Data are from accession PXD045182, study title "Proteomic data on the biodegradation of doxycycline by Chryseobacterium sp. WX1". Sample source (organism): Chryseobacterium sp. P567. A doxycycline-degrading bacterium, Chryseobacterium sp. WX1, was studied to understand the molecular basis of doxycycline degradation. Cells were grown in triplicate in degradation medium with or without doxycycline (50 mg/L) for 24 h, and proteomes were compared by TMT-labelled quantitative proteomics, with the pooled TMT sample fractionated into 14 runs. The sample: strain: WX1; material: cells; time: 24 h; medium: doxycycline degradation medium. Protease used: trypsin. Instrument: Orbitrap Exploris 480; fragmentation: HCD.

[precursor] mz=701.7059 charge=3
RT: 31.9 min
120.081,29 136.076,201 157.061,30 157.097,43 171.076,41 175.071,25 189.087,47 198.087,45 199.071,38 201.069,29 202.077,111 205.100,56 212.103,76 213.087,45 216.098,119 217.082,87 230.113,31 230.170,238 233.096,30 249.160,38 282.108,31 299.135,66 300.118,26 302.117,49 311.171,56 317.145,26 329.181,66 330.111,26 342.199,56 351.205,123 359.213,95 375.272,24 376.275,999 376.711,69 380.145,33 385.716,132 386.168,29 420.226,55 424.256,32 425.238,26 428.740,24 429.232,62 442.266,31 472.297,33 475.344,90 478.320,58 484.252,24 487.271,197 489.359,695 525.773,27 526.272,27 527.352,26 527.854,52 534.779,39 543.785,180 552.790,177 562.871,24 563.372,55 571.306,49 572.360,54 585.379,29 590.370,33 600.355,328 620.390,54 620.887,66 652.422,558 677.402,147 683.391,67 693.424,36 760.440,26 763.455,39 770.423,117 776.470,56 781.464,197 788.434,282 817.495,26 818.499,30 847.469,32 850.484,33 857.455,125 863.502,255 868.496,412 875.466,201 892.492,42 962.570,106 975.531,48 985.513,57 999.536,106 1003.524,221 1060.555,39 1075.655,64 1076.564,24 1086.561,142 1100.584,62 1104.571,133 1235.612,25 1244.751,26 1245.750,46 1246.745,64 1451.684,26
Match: (tmt)-EQLTSSQTMSEYIK(tmt), 99%
Theoretical neutral mass: 2102.0971 Da
Precursor mass error: -0.6 ppm
Matched intensity: 67%
Bonds covered: 12 of 13
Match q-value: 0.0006
From protein: 1-acyl-sn-glycerol-3-phosphate acyltransferase (EU348_03165, A0A411DIK5)
Observed mass: 2102.096 Da
Residues whose order the peaks leave open: T4-S5
Explained peaks: 136.076: immonium Y, 157.061: SS-H2O internal, 171.076: TS-H2O internal, 175.071: SS internal, 189.087: TS internal, 198.087: SQ-H2O internal, 199.071: SE-H2O internal, 205.100: TM-CO internal, 212.103: QT-H2O internal, 216.098: SQ internal, 217.082: SE internal, 230.113: QT internal, 230.170: tag ion, 233.096: TM internal, 299.135: SQT-H2O internal, 317.145: SQT internal, 359.213: b1, 376.275: y1, 380.145: SEY internal, 487.271: b2, 489.359: y2, 572.360: a3, 600.355: b3, 652.422: y3, 683.391: b4-H2O, 760.440: a5, 763.455: y4-H2O, 770.423: b5-H2O, 781.464: y4, 788.434: b5, 847.469: a6, 850.484: y5-H2O, 857.455: b6-H2O, 868.496: y5, 875.466: b6, 975.531: a7, 985.513: b7-H2O, 999.536: y6, 1003.524: b7, 1086.561: b8-H2O, 1100.584: y7, 1104.571: b8, 1235.612: b9, 1451.684: b11